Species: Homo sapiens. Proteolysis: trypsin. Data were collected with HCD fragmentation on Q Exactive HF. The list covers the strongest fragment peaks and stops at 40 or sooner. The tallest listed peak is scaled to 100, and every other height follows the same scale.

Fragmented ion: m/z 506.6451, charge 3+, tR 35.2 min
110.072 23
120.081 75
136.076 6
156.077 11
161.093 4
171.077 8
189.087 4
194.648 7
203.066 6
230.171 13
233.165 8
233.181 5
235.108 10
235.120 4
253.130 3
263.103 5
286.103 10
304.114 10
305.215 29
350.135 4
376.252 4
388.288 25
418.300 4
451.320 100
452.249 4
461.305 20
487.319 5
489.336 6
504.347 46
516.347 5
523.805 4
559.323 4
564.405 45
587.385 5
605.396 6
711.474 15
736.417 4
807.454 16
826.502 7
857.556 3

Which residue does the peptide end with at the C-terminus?
Lysine, i.e. K.

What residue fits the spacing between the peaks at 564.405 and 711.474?
The separation is 147.069, consistent with phenylalanine (F) at residue mass 147.068.

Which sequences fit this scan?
{"AK[+304.2071]TSDFLK[+304.2071]": "99%"}

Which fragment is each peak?
120.081  immonium F
161.093  internal TS-28
171.077  internal TS-18
189.087  internal TS
203.066  internal SD
235.108  internal DF-28
263.103  internal DF
286.103  internal TSD-18
304.114  internal TSD
305.215  whole tag
350.135  internal SDF
451.320  y1
487.319  b2-17
504.347  b2
564.405  y2
587.385  b3-18
605.396  b3
711.474  y3
736.417  internal K[+304.2071]TSD
807.454  b5
826.502  y4

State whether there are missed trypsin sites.
1, after K2.

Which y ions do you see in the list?
y1, y2, y3 and y4.

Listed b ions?
b2, b3 and b5.